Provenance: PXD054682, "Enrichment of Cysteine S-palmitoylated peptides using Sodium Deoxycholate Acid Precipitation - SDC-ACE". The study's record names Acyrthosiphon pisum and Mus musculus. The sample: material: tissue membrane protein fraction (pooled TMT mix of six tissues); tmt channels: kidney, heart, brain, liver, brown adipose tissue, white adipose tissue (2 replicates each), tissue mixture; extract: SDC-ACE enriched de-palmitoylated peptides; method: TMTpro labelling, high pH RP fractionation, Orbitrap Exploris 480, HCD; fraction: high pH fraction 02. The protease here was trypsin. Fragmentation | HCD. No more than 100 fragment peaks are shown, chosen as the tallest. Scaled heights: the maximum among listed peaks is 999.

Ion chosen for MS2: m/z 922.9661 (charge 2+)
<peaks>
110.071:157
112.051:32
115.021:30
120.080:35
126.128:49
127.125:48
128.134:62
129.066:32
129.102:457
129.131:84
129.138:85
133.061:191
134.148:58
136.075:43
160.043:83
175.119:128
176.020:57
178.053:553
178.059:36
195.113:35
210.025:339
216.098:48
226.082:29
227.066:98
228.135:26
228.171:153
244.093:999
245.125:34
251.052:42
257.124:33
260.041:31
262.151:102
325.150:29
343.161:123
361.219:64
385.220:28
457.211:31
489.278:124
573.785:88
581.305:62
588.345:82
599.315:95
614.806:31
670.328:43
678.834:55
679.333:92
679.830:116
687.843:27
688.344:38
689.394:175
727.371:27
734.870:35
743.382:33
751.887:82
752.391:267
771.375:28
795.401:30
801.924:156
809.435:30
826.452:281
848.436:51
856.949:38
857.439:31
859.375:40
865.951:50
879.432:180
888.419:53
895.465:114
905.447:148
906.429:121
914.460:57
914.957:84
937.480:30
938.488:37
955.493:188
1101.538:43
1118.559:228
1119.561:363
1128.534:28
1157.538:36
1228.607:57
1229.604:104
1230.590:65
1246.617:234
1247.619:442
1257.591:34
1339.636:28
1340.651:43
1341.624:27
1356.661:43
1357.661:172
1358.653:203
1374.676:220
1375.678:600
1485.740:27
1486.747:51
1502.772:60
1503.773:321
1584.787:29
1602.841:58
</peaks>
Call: DQVKQQYEHTVQVSR
ID confidence: confident, 99%
Modifications: none
Molecular formula: C78H125N25O27
Calculated mass: 1843.9177 Da
Precursor error: -0.0 ppm
Matched intensity: 46%
Bonds covered: 13 of 14
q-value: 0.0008
Source protein: SEC14-like protein 2 (Sec14l2, Q99J08)
Species: Mus musculus
Residues the ladder does not order: D1-Q2
Matched peaks: [(110.071, "H immonium"), (136.075, "Y immonium"), (175.119, "y1"), (216.098, "a2"), (226.082, "b2-18"), (227.066, "b2-17"), (228.135, "int. QV"), (228.171, "int. VK"), (244.093, "b2"), (245.125, "y2-17"), (257.124, "int. QQ"), (262.151, "y2"), (325.150, "b3-18"), (343.161, "b3"), (361.219, "y3"), (385.220, "int. KQQ"), (489.278, "y4"), (581.305, "b5-18"), (588.345, "y5"), (599.315, "b5"), (614.806, "y10-18(2+)"), (678.834, "b11(2+)"), (679.333, "y11-17(2+)"), (679.830, "y11-17(2+) 13C"), (687.843, "y11(2+)"), (688.344, "y11(2+) 13C"), (689.394, "y6"), (727.371, "b6"), (743.382, "y12-17(2+)"), (751.887, "y12(2+)"), (826.452, "y7"), (914.460, "p-17(2+)"), (914.957, "p-17(2+) 13C"), (937.480, "y8-18"), (955.493, "y8"), (1101.538, "y9-17"), (1118.559, "y9"), (1228.607, "y10-18"), (1246.617, "y10"), (1257.591, "b10"), (1339.636, "b11-17"), (1356.661, "b11"), (1357.661, "y11-17"), (1358.653, "y11-17 13C"), (1374.676, "y11"), (1485.740, "y12-17"), (1502.772, "y12")]